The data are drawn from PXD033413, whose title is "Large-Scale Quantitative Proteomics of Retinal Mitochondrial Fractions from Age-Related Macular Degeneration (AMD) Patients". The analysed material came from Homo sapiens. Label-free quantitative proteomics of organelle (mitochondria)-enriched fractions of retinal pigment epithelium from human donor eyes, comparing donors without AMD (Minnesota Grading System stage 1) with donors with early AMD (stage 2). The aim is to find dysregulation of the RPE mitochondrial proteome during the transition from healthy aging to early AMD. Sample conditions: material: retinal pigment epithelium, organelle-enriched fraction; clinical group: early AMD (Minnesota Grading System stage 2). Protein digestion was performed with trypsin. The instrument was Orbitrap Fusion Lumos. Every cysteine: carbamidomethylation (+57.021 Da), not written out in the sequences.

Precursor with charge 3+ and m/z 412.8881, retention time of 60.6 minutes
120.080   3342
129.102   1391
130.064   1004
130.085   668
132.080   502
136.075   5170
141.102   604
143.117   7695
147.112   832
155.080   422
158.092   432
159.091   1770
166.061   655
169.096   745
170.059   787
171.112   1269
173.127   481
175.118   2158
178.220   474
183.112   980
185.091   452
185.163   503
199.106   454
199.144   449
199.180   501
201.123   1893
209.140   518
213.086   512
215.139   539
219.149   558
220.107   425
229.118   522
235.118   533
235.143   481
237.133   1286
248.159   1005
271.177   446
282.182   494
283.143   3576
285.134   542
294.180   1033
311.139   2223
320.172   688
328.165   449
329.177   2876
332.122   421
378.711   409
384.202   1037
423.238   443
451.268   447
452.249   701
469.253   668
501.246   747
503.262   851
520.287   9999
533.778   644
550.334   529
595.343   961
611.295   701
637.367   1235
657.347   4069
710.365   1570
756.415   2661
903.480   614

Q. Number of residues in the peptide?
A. 10 residues long.

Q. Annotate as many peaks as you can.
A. y1 +R 175.118 | y3 +TF 423.238 | y4 +P 520.287 | y5 +H 657.347 | y5++ 329.177 | y6 +V 756.415 | y6++ 378.711 | y7 +F 903.480 | y7++ 452.249 | y8++ +Y 533.778 | b2 +AV 171.112 | y1-NH3 158.092 | y4-NH3 503.262 | y5-H2O++ 320.172 | a2 143.117 | int(PT) 199.106 | int(VH-CO) 209.140 | int(HP) 235.118 | int(VH) 237.133 | int(YF-CO) 283.143 | int(YF) 311.139 | int(FVH) 384.202 | Imm-F 120.080 | Imm-Y 136.075

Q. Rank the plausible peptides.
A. AVYFVHPTFR
Probability correct: 99%

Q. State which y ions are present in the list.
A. y1, y3, y4, y5, y6, y7 and y8.

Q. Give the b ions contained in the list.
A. b2.